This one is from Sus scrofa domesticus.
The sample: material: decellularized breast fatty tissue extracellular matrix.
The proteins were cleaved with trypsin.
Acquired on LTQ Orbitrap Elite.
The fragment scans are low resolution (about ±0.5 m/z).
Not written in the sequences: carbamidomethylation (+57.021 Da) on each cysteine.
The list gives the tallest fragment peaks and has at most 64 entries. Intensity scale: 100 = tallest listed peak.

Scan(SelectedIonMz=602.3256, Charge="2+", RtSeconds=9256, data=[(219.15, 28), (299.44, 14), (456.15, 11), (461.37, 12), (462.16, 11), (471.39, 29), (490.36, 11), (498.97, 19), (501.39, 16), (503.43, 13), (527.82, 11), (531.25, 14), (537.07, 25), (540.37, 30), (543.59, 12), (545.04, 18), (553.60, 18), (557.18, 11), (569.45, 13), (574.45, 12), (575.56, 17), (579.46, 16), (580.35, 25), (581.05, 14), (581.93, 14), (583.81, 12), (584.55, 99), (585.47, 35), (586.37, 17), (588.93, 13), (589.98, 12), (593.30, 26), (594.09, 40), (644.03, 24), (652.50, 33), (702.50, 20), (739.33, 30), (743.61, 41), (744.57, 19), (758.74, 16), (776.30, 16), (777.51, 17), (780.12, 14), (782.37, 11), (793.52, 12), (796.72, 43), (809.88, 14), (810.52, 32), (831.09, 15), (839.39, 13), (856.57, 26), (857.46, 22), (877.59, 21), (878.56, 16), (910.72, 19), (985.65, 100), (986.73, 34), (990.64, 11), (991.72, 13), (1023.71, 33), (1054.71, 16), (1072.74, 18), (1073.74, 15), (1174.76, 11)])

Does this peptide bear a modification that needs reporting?
The answer is no.

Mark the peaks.
  219.15 y2
  461.37 y4
  574.45 y5
  877.59 y8
  990.64 y9
  743.61 b8
  856.57 b9
  985.65 b10
  1072.74 b11
  1054.71 b11-H2O
  593.30 parent-H2O++
  744.57 b8 isotope
  986.73 b10 isotope

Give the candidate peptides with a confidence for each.
AAAITSDILESL
Reliability: 0.99

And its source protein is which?
Periostin (POSTN, A0A8D1DPX1), residues 252 to 263 (not unique: other genes encoding it, 4).

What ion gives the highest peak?
Identity of m/z 985.65: b10 - the first 10 residues (AAAITSDILE), charge 1+.

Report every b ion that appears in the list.
b8, b9, b10 and b11.

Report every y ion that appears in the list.
y2, y4, y5, y8 and y9.